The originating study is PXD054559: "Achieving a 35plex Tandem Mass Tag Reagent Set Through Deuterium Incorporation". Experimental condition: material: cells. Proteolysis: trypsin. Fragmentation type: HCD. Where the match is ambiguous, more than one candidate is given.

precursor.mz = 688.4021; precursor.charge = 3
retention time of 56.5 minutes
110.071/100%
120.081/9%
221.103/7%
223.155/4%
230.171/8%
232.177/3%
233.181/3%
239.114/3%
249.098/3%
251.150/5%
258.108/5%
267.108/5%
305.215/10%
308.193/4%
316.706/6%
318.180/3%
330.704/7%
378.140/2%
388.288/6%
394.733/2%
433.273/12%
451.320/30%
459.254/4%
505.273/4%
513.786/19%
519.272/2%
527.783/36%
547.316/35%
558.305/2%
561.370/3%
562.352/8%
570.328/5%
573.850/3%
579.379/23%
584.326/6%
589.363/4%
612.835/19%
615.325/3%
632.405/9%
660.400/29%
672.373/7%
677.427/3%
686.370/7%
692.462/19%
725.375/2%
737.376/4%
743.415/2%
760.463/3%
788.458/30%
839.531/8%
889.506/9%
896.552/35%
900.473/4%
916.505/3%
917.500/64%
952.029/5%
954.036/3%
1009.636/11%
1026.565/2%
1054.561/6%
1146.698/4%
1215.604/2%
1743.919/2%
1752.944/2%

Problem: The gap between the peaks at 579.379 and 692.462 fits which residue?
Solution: Gap: 113.083 | Match: leucine or isoleucine (L/I) | Residue mass: 113.084

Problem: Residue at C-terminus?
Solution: K, lysine.

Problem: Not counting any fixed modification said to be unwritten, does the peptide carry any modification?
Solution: Yes, the peptide is modified: a TMTpro tag on the N-terminus and a TMTpro tag on K12.

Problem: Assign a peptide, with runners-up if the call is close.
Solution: (+304.21)-QNIQEHLGFLQK(+304.21)
Probability correct: 99%

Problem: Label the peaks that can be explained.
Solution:
451.32  y1
579.38  y2
692.46  y3
839.53  y4
896.55  y5
1009.64  y6
1146.70  y7
573.85  y7++
433.27  b1
547.32  b2
660.40  b3
788.46  b4
917.50  b5
1054.56  b6
527.78  b6++
584.33  b7++
612.84  b8++
686.37  b9++
561.37  y2-H2O
562.35  y2-NH3
900.47  b5-NH3
519.27  b6-NH3++
632.41  a3
760.46  a4
889.51  a5
1026.57  a6
223.16  internal HL-CO
239.11  internal EH-CO
249.10  internal EH-H2O
251.15  internal HL
258.11  internal QE
267.11  internal EH
318.18  internal LGF
110.07  Imm-H
120.08  Imm-F
305.22  whole tag

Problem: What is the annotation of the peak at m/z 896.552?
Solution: m/z 896.552, ion y5, the last 5 residues (GFLQK), charge 1+.

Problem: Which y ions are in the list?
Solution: y1, y2, y3, y4, y5, y6 and y7.